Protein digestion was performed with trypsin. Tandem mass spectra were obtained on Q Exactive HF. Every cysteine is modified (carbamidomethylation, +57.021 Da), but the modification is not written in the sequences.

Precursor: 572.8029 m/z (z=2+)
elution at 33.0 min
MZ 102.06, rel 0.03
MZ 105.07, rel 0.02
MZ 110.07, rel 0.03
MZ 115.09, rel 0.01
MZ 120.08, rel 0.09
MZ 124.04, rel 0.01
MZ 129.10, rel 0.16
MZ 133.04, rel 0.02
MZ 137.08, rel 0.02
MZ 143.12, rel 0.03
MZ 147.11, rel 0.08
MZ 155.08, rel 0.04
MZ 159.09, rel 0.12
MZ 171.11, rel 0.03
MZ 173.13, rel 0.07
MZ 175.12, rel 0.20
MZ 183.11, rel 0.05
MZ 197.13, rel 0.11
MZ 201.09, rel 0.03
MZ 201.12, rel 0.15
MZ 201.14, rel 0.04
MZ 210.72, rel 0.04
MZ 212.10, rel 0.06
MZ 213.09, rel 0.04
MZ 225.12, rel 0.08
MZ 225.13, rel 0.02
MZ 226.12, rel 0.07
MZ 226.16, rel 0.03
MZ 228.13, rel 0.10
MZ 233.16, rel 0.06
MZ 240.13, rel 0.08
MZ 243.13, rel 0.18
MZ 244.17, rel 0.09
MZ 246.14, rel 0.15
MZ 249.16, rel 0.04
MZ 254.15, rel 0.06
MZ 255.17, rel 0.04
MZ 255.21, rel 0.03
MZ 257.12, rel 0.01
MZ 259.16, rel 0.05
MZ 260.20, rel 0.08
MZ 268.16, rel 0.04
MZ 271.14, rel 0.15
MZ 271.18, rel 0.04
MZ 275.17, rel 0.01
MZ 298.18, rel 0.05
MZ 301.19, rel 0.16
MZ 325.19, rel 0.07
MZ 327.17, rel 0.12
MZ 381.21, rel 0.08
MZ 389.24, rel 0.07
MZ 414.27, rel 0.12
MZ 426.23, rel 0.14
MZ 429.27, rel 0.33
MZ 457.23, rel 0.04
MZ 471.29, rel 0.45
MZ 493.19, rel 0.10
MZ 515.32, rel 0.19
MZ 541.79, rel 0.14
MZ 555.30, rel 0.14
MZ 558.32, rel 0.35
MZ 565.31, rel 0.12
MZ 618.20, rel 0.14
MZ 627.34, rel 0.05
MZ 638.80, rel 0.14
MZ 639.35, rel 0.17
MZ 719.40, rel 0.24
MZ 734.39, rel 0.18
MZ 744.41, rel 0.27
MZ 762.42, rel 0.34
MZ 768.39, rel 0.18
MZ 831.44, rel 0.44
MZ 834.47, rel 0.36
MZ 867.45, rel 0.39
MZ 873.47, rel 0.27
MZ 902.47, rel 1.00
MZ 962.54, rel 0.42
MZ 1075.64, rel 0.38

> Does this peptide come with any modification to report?
Modifications to report: none.

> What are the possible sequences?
{"ELASWSPNLK": "secure"}

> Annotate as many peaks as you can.
y8 at 902.47 | y4 at 471.29 | y7 at 831.44 | y5 at 558.32 | y6 at 744.41 | b2 at 243.13 | y1-H2O at 129.10 | Imm-W at 159.09 | y2 at 260.20 | y1 at 147.11 | b2-H2O at 225.12 | int PNL at 325.19 | a1 at 102.06

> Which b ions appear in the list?
b2.

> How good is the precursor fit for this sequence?
The expected m/z is 572.8035, making the error -1.0 ppm.

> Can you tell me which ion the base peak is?
The ion at m/z 902.47 is y8, corresponding to the last 8 residues (ASWSPNLK), charge 1+.